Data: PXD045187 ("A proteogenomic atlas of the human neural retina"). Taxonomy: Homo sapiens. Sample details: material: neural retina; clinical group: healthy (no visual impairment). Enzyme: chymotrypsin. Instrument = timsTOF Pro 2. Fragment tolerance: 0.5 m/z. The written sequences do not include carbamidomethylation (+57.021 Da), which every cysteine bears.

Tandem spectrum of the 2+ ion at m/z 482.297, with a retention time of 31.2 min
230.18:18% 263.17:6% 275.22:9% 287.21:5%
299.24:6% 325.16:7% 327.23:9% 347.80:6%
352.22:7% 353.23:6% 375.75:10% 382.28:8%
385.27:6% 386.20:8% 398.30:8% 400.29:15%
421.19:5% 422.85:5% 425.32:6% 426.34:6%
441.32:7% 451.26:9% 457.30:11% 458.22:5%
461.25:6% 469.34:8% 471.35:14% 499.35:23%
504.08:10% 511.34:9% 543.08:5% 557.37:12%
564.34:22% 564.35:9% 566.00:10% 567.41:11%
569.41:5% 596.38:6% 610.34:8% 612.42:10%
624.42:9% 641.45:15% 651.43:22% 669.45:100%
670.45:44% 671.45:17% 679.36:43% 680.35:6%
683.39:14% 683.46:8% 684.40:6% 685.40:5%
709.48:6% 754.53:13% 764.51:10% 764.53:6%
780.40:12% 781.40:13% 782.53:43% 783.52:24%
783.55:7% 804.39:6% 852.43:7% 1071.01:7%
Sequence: TKGLVLGIY - confident, 99%
Mods: none; Calculated mass: 962.5801 Da; Share of listed intensity explained: 49%; Bond coverage: 7 of 8; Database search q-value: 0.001; From protein: Cytosol aminopeptidase (LAP3, P28838); Observed mass: 962.579 Da; Residues whose order the peaks leave open: T1-K2
Peak labels: 230.18 [b2] | 287.21 [b3] | 352.22 [y3] | 382.28 [b4-H2O] | 400.29 [b4] | 471.35 [a5] | 499.35 [b5] | 564.34 [y5] | 612.42 [b6] | 641.45 [a7] | 651.43 [b7-H2O] | 669.45 [b7] | 670.45 [b7 13C] | 754.53 [a8] | 764.51 [b8-H2O] | 782.53 [b8] | 783.52 [b8 13C]